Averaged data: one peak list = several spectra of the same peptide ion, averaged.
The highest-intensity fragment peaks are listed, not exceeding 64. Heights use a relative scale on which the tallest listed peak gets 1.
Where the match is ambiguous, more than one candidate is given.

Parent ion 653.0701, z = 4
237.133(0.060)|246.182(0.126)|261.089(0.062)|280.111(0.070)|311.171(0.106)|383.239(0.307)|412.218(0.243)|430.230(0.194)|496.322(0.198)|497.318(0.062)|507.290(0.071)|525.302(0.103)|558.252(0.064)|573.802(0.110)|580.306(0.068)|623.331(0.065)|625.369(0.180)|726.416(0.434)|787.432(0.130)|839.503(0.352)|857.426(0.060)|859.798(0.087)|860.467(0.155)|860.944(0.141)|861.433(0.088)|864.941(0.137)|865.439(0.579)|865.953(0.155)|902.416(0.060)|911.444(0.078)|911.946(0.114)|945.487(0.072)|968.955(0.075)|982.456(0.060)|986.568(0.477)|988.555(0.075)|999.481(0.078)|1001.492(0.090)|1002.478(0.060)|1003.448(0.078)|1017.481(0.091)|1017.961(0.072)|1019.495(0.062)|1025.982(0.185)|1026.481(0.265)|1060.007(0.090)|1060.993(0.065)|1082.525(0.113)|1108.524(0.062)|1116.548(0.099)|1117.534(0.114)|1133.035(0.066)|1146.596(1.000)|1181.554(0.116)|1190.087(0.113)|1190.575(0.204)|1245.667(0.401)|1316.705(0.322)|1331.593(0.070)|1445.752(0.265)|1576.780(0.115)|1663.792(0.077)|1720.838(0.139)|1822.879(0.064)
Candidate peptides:
* TINTLNDTGSM[+15.9949]EAVC[+57.0215]FLTELHVK - 0.99
Modifications: oxidation on M11 and carbamidomethylation on C15
Formula: C111H181N29O39S2
Calculated monoisotopic mass: 2608.2513 Da
Intensity explained: 52%
Bonds covered: 13 of 22
Order taken from the database: T1-T4, L5-S10, V22-K23
Assignments:
- y2, 246.182
- y3, 383.239
- y4, 496.322
- y5, 625.369
- y6, 726.416
- y7, 839.503
- y8, 986.568
- y9, 1146.596
- y9++, 573.802
- y10, 1245.667
- y10++, 623.331
- y11, 1316.705
- y12, 1445.752
- b4, 430.230
- b10, 1017.481
- b3-H2O, 311.171
- b4-H2O, 412.218
- b5-H2O, 525.302
- b10-H2O, 999.481
- HV internal, 237.133
- y4 13C, 497.318

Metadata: The sample material stems from Escherichia coli. Method used for fragmentation: HCD.